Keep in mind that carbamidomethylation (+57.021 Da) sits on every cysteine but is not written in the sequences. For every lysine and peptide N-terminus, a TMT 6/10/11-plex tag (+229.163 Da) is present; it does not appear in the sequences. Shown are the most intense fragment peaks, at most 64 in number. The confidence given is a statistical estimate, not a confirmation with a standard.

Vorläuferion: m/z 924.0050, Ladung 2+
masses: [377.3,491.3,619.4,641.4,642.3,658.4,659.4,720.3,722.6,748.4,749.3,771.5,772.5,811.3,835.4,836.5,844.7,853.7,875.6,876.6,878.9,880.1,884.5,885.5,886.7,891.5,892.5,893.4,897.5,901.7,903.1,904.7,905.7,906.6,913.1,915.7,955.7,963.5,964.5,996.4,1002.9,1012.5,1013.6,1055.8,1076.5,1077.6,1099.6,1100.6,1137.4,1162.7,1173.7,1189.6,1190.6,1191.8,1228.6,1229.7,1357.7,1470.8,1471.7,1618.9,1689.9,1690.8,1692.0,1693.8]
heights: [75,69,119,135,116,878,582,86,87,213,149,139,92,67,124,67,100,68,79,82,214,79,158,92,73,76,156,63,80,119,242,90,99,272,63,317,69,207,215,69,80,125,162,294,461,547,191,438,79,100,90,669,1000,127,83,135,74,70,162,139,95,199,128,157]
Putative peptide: FNQESGALIPLCLR
Conf.: confident, 99%
Molecular formula: C79[13C]4H136N21[15N]O23S; Monoisotopic mass: 1845.9974 Da; Cleavages seen: 9 of 13; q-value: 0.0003; Order not shown by the fragments: P10-R14
Assignments: y5 658.4, y6 771.5, y7 884.5, y8 955.7, y9 1012.5, y10 1099.6, y11 1228.6, y13 1470.8, b1 377.3, b2 491.3, b3 619.4, b4 748.4, b5 835.4, b6 892.5, b7 963.5, b8 1076.5, b9 1189.6, y5-NH3 641.4, b6-NH3 875.6, b5 13C 836.5, y7 13C 885.5, b6 13C 893.4

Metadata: Source species: Homo sapiens. Recorded for this sample: fraction: 18. The digest was prepared with trypsin. The measurements used Orbitrap Fusion Lumos as the mass spectrometer and CID for fragmentation. MS2 resolution: low (0.5 m/z tolerance).